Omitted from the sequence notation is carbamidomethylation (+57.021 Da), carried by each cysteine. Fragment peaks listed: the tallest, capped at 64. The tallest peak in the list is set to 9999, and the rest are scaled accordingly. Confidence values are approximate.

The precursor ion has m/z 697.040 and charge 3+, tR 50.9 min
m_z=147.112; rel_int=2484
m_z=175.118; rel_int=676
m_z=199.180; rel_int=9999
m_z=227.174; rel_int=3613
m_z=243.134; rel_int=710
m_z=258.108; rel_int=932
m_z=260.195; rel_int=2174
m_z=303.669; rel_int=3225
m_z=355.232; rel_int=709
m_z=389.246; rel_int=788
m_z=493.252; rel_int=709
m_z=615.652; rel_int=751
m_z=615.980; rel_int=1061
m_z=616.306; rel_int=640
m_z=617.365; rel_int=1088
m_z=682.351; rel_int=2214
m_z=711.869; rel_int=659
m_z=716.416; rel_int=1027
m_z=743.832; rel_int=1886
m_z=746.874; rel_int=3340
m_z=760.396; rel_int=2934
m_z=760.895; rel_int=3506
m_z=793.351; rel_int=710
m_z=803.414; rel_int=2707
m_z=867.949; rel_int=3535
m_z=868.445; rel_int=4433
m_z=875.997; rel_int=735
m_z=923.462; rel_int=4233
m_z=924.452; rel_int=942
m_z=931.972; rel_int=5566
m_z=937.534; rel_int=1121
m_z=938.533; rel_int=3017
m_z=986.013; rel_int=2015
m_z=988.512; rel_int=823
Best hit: IIQELESEFRGAGWNVIK 0.99
Matched intensity: 66%
Bonds covered: 9 of 17
Peaks accounted for:
- 147.112: y1
- 260.195: y2
- 716.416: y6
- 682.351: y12++
- 746.874: y13++
- 803.414: y14++
- 867.949: y15++
- 931.972: y16++
- 988.512: y17++
- 227.174: b2
- 355.232: b3
- 923.462: y16-NH3++
- 924.452: b8-H2O
- 199.180: a2
- 243.134: internal EL
- 258.108: internal QE
- 868.445: y15++ isotope

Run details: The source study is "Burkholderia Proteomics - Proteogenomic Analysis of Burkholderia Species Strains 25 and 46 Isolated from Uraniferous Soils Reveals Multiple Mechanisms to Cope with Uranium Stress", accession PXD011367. Species sampled: Burkholderia sp. H5.7(2011). Recorded for this sample: strain: SRS-46; genome: SAMN08567954; material: cells; treatment: uranyl nitrate; dose: 1000 µM uranium; time: 1 day; medium: 4 M medium with 0.04% yeast extract. Protease: trypsin. Spectra were acquired on Q Exactive.